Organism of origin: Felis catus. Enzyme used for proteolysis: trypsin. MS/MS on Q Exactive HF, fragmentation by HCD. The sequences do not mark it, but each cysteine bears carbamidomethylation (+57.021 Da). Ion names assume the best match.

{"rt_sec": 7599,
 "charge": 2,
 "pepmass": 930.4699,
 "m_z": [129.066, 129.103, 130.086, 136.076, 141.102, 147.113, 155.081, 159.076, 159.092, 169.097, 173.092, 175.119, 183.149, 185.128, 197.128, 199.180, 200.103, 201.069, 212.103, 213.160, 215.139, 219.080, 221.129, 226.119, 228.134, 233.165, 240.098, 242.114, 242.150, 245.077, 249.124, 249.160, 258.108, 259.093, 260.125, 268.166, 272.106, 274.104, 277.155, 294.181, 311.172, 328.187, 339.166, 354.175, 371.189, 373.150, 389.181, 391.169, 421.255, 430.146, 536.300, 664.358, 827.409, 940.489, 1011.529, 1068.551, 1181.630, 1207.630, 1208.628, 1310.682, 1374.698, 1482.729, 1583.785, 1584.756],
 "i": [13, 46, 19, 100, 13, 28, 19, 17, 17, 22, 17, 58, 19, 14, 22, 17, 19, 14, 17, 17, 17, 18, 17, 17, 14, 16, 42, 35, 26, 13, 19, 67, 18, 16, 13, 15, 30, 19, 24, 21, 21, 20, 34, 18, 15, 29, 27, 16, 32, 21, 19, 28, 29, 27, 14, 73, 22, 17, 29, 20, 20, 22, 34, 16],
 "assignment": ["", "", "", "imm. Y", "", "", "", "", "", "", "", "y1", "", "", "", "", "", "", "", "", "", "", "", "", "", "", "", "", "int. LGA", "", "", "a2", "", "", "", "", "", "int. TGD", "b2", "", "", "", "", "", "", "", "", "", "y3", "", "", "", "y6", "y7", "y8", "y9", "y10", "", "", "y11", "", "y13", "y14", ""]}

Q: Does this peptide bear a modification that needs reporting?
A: Yes, modified as follows: deamidation on Q6.

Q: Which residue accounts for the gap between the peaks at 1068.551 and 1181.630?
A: The match is leucine or isoleucine (L/I): gap 113.079, residue mass 113.084.

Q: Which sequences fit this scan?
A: YITGDQ[Deamidated]LGALYQDFVR
Certainty: 0.98

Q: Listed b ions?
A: b2.

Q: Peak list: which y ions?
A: y1, y3, y6, y7, y8, y9, y10, y11, y13 and y14.

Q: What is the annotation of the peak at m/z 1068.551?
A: Peak at m/z 1068.551, assigned y9: the last 9 residues (GALYQDFVR), charge 1+.

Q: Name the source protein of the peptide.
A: phosphopyruvate hydratase (ENO2, A0ABI7YLD6), residues 303 to 318.